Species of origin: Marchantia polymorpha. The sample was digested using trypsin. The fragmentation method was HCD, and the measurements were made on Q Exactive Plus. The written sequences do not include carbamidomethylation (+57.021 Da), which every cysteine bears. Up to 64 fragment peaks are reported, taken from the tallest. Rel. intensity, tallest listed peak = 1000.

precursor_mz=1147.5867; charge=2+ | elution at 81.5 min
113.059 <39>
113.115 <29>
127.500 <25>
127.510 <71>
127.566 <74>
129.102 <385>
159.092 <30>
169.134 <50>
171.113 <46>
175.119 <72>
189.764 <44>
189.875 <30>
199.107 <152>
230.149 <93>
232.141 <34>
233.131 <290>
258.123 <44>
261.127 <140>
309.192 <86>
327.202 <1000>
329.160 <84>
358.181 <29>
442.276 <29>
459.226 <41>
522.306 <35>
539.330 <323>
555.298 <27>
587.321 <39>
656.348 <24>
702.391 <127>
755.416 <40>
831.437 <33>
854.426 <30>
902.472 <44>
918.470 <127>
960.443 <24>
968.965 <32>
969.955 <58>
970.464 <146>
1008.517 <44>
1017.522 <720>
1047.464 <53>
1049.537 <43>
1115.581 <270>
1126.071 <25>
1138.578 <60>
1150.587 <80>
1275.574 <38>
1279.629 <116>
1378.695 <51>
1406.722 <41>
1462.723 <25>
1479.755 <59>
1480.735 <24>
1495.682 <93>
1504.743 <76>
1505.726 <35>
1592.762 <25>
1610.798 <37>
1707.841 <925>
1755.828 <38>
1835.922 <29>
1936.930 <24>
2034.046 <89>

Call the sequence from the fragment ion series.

The precursor is at m/z 1147.5867, its charge is 2+, and its neutral mass is 2293.159 Da.

y-ion series, C-terminus onward, starting at 19.018 (water plus a proton):
y1 175.119: +156.101 = R
y2 232.141: +57.022 = G
y4 442.276: +210.135 = possibly L/I + P
y5 539.330: +97.054 = P
y6 702.391: +163.061 = Y
y7 831.437: +129.046 = E
y8 902.472: +71.035 = A
y9 1049.537: +147.065 = F
y10 1150.587: +101.050 = T
y11 1279.629: +129.042 = E
y12 1378.695: +99.066 = V
y13 1479.755: +101.060 = T
y14 1610.798: +131.043 = M
y15 1707.841: +97.043 = P
y16 1835.922: +128.081 = K
Remainder from the last y ion to MH+: 458.24 = residues not identified by this step

b ladder as read from the N-terminus, with a proton (1.007) as the base:
b2 261.127: +260.120 = possibly L/I + M(+15.99), or P + Y
b3 358.181: +97.054 = P
b4 459.226: +101.045 = T
b5 587.321: +128.095 = K
b? 1592.762: +1005.441 = residues not identified by this step
b? 1755.828: +163.066 = Y

Partial sequence: {260.120}PTKPMTVETFAEYP{210.135}GR.

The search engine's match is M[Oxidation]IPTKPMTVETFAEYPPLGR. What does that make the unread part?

Gap 260.120 -> M[Oxidation]I (260.119)
Gap 210.135 -> PL (210.137)
Total: 2293.149 Da calculated, 2293.159 Da from the precursor.

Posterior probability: 99%
Fragment ions:
mz,ion
175.12,y1
232.14,y2
442.28,y4
539.33,y5
702.39,y6
831.44,y7
902.47,y8
1049.54,y9
1150.59,y10
1279.63,y11
1378.70,y12
1479.76,y13
1610.80,y14
1707.84,y15
854.43,y15++
1835.92,y16
918.47,y16++
2034.05,y18
1017.52,y18++
261.13,b2
358.18,b3
459.23,b4
587.32,b5
1592.76,b14
1755.83,b15
522.31,y5-NH3
1462.72,y13-NH3
1008.52,y18-H2O++
233.13,a2
1115.58,prec-CH4SO++
1138.58,prec-H2O++
171.11,LG internal
199.11,PT internal
230.15,TK internal
309.19,PTK-H2O internal
327.20,PTK internal
555.30,PTKPM internal